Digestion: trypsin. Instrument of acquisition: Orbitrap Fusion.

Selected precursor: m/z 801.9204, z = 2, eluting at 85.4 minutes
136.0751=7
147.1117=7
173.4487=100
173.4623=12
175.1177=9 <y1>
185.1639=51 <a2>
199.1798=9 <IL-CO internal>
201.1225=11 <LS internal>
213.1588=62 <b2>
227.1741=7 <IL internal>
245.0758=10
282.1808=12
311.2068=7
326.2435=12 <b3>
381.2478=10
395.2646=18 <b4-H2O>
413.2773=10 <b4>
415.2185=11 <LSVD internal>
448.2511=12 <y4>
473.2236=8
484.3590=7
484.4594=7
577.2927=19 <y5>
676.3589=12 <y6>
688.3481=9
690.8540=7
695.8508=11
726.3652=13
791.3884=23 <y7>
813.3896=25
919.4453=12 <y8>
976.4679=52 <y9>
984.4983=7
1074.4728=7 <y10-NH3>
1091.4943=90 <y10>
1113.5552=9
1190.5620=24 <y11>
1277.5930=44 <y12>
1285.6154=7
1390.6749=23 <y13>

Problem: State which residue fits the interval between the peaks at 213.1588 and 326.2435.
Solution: Measured gap 113.0847 versus residue mass 113.0841: a match to leucine or isoleucine (L/I).

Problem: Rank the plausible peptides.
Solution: VILSVDGQDVETTAR
Estimated confidence: almost certain

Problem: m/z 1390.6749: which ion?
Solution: At m/z 1390.6749: y13, corresponding to the last 13 residues (LSVDGQDVETTAR), charge 1+.

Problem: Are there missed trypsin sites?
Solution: Zero.

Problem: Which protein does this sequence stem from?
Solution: VanW family protein (WMQ36_11850, A0ABV1D5J2, Enterocloster hominis), residues 67 to 81.